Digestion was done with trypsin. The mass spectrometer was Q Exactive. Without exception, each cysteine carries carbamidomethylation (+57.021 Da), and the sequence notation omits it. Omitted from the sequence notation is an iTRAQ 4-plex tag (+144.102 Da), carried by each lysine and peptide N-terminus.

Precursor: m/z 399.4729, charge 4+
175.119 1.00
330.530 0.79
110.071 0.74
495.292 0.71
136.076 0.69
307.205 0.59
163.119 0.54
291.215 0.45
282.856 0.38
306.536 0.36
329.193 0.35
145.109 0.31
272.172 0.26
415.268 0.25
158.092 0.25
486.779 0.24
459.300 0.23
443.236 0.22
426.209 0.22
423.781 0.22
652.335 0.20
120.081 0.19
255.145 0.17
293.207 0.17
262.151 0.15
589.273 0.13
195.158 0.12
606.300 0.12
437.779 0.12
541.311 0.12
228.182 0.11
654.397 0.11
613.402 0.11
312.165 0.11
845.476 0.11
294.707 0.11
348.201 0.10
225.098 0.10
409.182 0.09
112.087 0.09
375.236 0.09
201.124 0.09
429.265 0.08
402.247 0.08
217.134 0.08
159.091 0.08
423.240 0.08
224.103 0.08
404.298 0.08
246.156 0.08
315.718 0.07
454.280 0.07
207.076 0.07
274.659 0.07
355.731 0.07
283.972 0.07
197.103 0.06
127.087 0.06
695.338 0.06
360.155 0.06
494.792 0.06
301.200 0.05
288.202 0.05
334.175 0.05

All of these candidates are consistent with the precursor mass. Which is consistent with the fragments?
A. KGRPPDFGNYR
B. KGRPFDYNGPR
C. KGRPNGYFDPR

B = KGRPFDYNGPR. Counting the matched b and y ions gives 2 for A, 9 for B and 3 for C.

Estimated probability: 99%
Assigned peaks: 175.12 y1, 272.17 y2, 329.19 y3, 443.24 y4, 606.30 y5, 315.72 b3^2+, 437.78 b5^2+, 495.29 b6^2+, 330.53 b6^3+, 158.09 y1-17, 255.15 y2-17, 312.17 y3-17, 426.21 y4-17, 589.27 y5-17, 613.40 b3-17, 307.21 b3-17^2+, 355.73 b4-17^2+, 429.27 b5-17^2+, 486.78 b6-17^2+, 360.16 int. PFD, 112.09 immonium R-17, 120.08 immonium F, 136.08 immonium Y, 145.11 cleaved tag